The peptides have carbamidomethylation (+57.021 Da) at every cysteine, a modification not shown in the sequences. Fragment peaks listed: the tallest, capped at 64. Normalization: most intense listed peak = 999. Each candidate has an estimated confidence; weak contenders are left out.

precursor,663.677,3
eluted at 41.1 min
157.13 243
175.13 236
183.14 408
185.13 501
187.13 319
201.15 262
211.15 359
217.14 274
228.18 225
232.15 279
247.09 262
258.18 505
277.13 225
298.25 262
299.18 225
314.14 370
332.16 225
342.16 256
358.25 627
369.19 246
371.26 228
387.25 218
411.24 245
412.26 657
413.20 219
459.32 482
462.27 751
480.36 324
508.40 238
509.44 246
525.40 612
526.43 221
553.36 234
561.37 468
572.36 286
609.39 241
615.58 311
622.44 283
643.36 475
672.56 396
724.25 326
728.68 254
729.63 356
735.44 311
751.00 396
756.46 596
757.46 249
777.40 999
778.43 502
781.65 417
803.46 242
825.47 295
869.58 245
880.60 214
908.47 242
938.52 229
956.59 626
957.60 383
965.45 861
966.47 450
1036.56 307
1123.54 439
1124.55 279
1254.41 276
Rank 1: IALNIPIMSAGMDTVTEGR
Reliability: 0.99
Mods: none | Theoretical neutral mass: 1988.0071 Da | Share of listed intensity explained: 43% | Backbone bonds with an ion: 16 of 18 | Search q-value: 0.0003
Matched peaks:
175.13,y1
232.15,y2
462.27,y4
561.37,y5
777.40,y7
908.47,y8
965.45,y9
1036.56,y10
1123.54,y11
938.52,y18 2+
185.13,b2
298.25,b3
412.26,b4
525.40,b5
622.44,b6
735.44,b7
553.36,y11-H2O 2+
508.40,b5-NH3
157.13,a2 or y1-H2O
413.20,b4 13C
526.43,b5 13C
778.43,y7 13C
966.47,y9 13C
1124.55,y11 13C

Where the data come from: Conditions of this sample: organism: enrichment culture (Acetobacterium wieringae and Comamonas sp.); material: cells; medium: H2/bicarbonate minimal medium; treatment: isoprene; time: 10 days. The peptides come from proteins digested with trypsin. The mass spectrometer used was Orbitrap Fusion Lumos, with HCD as the fragmentation method. Fragments were measured at unit resolution, so match them within 0.5 m/z.